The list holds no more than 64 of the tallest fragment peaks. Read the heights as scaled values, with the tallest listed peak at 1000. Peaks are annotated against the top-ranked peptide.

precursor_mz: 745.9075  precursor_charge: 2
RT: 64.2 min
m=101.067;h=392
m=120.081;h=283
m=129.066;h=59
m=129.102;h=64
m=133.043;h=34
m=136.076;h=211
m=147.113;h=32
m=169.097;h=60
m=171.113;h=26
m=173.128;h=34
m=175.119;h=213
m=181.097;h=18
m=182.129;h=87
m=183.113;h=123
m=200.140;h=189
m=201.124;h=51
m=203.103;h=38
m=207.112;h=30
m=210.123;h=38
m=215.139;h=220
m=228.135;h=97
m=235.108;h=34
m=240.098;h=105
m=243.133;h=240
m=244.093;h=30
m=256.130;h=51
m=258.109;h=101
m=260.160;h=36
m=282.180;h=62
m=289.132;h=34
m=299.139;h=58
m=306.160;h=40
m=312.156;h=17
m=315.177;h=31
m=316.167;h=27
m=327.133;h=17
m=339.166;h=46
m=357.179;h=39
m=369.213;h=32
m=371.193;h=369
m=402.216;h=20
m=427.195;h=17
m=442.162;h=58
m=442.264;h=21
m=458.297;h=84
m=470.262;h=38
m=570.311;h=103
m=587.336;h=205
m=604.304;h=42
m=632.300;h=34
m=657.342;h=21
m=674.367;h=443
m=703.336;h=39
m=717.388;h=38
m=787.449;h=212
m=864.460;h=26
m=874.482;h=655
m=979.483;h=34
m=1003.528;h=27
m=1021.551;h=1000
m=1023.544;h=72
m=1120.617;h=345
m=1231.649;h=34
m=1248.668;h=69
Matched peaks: {"imm(F)": 120.08, "PA internal": 169.10, "SI-CO internal": 173.13, "y_1": 175.12, "SI-H2O internal": 183.11, "QV-CO internal": 200.14, "SI internal": 201.12, "FS-CO internal": 207.11, "a_2": 215.14, "QV internal": 228.14, "FS internal": 235.11, "EQ-H2O internal": 240.10, "b_2": 243.13, "SPA internal": 256.13, "EQ internal": 258.11, "PAL internal": 282.18, "y_2-NH3": 289.13, "y_2": 306.16, "ALM internal": 316.17, "EQV-H2O internal": 339.17, "EQV internal": 357.18, "ISPA internal": 369.21, "b_3": 371.19, "y_3-NH3": 402.22, "a_4": 442.26, "b_4": 470.26, "y_5-NH3": 570.31, "y_5": 587.34, "y_6-NH3": 657.34, "y_6": 674.37, "y_7": 787.45, "y_8": 874.48, "y_9": 1021.55, "y_10": 1120.62, "y_11-NH3": 1231.65, "y_11": 1248.67}
Best candidate: LEQVFSISPALMR
Confidence: 99%
Modified residues: none
Chemical formula: C67H111N17O19S
Calculated mass: 1489.7963 Da
Explained intensity: 77%
Bonds covered: 9 of 12
Neutral mass: 1489.800 Da
Residues whose order the peaks leave open: L1-E2, P9-L11

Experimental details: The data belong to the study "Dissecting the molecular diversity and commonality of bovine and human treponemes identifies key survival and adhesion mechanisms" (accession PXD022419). Conditions of this sample: material: cell pellet. The digest was prepared with trypsin. Measurements were performed with Q Exactive as the instrument.